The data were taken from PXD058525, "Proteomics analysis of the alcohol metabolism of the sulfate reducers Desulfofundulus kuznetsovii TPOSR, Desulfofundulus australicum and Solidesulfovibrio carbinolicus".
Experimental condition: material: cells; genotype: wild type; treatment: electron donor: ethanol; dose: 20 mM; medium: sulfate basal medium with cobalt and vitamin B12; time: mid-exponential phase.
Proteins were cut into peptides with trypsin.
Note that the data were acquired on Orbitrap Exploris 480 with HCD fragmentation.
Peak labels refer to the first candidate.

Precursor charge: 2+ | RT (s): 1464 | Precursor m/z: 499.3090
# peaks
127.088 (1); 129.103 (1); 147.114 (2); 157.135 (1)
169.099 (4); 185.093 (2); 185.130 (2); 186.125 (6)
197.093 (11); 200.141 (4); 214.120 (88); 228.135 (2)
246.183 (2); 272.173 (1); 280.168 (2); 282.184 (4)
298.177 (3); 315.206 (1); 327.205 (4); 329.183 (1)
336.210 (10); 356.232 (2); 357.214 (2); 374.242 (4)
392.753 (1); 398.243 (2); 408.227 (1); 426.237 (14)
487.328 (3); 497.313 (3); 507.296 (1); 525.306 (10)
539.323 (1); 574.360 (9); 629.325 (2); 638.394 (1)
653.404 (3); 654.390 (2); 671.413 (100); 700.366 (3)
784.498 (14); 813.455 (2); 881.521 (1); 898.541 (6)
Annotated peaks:
147.11  y1 +K
246.18  y2 +V
374.24  y3 +Q
487.33  y4 +L
574.36  y5 +S
671.41  y6 +P
336.21  y6 2+
784.50  y7 +I
392.75  y7 2+
898.54  y8 +N
214.12  b2 +VN
327.21  b3 +I
129.10  y1-H2O
356.23  y3-H2O
357.21  y3-NH3
653.40  y6-H2O
654.39  y6-NH3
881.52  y8-NH3
197.09  b2-NH3
186.13  a2
185.09  internal PS
200.14  internal NI-CO
228.14  internal NI
280.17  internal IPS-H2O
298.18  internal IPS
329.18  internal SLQ
426.24  internal PSLQ
525.31  internal PSLQV
Putative IDs:
#1 VNIPSLQVK, confident
Mods: none | Elemental formula: C45H80N12O13 | Theoretical neutral mass: 996.5968 Da | Mass error: +6.7 ppm | Matched intensity: 91% | Protein: Small ribosomal subunit protein uS4 (rpsD, A0A4P6HSP9) | Residues: 132-140 | Observed mass: 996.603 Da